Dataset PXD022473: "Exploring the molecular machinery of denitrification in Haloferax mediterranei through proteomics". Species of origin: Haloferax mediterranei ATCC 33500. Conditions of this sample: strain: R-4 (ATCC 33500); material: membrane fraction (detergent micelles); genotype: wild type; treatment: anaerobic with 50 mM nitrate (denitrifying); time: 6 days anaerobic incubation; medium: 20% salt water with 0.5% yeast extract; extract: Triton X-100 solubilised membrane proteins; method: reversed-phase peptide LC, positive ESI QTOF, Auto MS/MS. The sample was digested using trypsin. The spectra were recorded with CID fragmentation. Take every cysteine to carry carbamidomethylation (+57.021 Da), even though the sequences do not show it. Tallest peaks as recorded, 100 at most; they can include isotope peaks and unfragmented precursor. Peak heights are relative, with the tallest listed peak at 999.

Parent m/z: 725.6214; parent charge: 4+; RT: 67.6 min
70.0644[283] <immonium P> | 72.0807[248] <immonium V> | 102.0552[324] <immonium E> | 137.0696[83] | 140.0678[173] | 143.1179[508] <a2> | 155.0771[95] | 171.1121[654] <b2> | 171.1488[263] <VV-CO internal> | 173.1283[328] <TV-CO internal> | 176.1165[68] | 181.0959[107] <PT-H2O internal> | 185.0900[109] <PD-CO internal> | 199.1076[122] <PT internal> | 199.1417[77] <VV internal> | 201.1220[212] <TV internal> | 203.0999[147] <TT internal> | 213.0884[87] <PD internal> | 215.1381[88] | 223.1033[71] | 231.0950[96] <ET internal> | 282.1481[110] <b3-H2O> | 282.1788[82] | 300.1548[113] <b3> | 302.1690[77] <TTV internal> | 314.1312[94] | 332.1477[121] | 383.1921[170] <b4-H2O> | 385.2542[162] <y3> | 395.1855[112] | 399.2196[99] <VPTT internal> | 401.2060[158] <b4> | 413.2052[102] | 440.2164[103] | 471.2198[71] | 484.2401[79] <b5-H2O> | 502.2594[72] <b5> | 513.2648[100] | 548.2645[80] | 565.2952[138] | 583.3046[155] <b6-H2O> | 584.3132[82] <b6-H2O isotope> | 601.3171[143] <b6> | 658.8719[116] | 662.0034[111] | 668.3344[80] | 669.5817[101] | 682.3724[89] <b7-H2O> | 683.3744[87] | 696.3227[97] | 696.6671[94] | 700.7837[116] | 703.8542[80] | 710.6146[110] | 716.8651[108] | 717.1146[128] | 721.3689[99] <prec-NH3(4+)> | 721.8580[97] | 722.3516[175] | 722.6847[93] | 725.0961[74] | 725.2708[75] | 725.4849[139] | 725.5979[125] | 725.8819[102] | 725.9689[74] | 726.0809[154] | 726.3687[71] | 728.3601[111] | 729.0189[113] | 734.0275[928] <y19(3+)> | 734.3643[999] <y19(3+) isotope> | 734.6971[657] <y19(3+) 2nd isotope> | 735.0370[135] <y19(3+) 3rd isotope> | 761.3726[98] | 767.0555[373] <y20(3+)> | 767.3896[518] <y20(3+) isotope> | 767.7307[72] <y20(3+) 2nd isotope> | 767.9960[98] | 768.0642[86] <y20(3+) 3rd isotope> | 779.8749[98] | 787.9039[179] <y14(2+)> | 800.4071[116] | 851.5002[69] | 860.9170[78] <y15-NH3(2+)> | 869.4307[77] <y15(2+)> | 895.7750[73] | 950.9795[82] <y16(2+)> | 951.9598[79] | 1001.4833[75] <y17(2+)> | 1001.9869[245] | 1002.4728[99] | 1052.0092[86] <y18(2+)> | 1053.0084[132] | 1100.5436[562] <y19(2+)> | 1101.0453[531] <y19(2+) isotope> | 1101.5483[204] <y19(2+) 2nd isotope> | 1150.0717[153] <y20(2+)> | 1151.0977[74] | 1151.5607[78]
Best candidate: GIETTVVPTTYYPRPDGSDTNLHPIR - 99%
Elemental formula: C128H199N35O42 | Share of listed intensity explained: 67% | Cleavages seen: 12 of 25 | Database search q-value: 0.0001 | Taxon: Haloferax mediterranei | Residues whose order the peaks leave open: G1-I2, P13-H23, P24-R26